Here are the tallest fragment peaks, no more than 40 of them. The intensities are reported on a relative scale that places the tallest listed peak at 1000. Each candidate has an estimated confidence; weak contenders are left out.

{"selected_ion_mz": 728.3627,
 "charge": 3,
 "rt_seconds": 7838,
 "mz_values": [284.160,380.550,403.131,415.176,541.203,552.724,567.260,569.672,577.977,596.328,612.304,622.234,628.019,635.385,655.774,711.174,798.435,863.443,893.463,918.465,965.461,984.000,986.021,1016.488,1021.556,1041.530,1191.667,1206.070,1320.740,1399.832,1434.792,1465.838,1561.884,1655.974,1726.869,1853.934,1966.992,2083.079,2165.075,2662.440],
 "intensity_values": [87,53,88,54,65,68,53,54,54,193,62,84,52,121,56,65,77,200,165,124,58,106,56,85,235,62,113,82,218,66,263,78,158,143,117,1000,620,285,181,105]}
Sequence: TDLEM(diox)QIEGLKEELAYLR 85%; something else 15%
Elemental formula: C94H155N23O34S; Share of listed intensity explained: 55%
Identified fragments:
596.33 → y10²⁺
622.23 → b5
635.39 → y5
893.46 → y7
918.47 → y15-H2O²⁺
984.00 → y16²⁺
1021.56 → y8
1041.53 → y17²⁺
1191.67 → y10
1320.74 → y11
1561.88 → y13
1853.93 → y15
1966.99 → y16

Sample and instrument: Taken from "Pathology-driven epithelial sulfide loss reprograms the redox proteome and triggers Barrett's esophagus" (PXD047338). Sample: Homo sapiens. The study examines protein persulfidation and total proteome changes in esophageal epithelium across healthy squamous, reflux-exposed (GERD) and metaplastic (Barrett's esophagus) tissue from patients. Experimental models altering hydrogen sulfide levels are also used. Sample conditions: material: esophageal biopsy. The proteins had been digested by trypsin. Spectrometer: timsTOF Pro 2.